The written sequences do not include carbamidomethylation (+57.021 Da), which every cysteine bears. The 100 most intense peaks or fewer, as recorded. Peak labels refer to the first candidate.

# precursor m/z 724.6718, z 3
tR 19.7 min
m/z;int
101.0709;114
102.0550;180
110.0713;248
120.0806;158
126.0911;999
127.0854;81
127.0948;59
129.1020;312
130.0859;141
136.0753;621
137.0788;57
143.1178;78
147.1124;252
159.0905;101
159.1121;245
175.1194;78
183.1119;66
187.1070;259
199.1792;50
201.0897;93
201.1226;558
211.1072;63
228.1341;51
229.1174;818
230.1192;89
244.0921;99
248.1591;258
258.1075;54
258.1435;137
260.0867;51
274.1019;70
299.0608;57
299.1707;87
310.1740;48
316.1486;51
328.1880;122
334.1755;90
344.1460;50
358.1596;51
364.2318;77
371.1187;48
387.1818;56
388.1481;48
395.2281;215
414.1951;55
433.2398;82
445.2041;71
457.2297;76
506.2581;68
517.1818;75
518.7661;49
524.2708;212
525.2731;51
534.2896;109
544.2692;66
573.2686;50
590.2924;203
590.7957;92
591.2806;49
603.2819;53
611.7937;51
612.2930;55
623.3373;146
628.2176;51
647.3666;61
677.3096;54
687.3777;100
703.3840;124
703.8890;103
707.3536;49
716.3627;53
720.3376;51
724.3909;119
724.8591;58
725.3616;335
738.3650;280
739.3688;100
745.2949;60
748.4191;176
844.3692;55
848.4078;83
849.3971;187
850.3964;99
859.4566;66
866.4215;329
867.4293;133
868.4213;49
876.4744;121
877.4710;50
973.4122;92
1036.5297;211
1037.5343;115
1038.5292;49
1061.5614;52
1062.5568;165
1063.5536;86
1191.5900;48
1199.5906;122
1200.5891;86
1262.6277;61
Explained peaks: y1 +K (147.1124); y2 +T (248.1591); y3 +F (395.2281); y4 +E (524.2708); y5 +V (623.3373); y6 +D (738.3650); y7 +Q (866.4215); y8 +K(ac) (1036.5297); y8++ (518.7661); y9 +Y (1199.5906); b2 +VE (229.1174); b3 +V (328.1880); b4 +E (457.2297); b5 +S (544.2692); b8 +GDQ (844.3692); b9 +E (973.4122); y1-H2O (129.1020); y1-NH3 (130.0859); y4-H2O (506.2581); y7-H2O (848.4078); y7-NH3 (849.3971); y11-NH3++ (720.3376); b2-H2O (211.1072); b3-H2O (310.1740); a2 (201.1226); DQ internal (244.0921); QE internal (258.1075); SGD internal (260.0867); ESG internal (274.1019); K(ac)Q internal (299.1707); VES internal (316.1486); YK(ac) internal (334.1755); DVE internal (344.1460); EVE internal (358.1596); SGDQ internal (388.1481); K(ac)QD internal (414.1951); QEYK(ac) internal (591.2806); immonium Q (101.0709); immonium E (102.0550); immonium F (120.0806); immonium K(ac)-NH3 (126.0911); immonium Y (136.0753); immonium K(ac) (143.1178); immonium K(ac)-NH3 isotope (127.0948); immonium Y isotope (137.0788); b2 isotope (230.1192); y4 isotope (525.2731); y6 isotope (739.3688); y7-NH3 isotope (850.3964); y7 isotope (867.4293); y8 isotope (1037.5343); y8 2nd isotope (1038.5292); y9 isotope (1200.5891)
Top hit: VEVESGDQEYK(ac)QDVEFTK
Confidence in the match: confident
Modifications: acetylation on K11
Error: +1.4 ppm
Matched intensity: 65%
Source protein: Secreted protein (SCO1793, Q8CK18)
Position in protein: 58-75
Observed mass: 2170.994 Da
Stretches of unproven order: V1-E2, G6-Q8

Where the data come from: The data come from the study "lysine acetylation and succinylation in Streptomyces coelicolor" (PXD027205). The sample is from Streptomyces coelicolor. Mycelium from TSB with 50 mM glucose was lysed in urea buffer with deacetylase inhibitors, TCA-precipitated and trypsin-digested. Acetyl- or succinyl-lysine peptides were enriched with antibody beads and run by nanoLC-MS/MS, data-dependent top 20, on a Q Exactive Orbitrap. Recorded for this sample: strain: M145; material: mycelium cells; medium: TSB with 50 mM glucose; time: log phase, 2 days. Proteins were cut into peptides with trypsin. The instrument was Q Exactive HF-X, and the fragmentation method was HCD.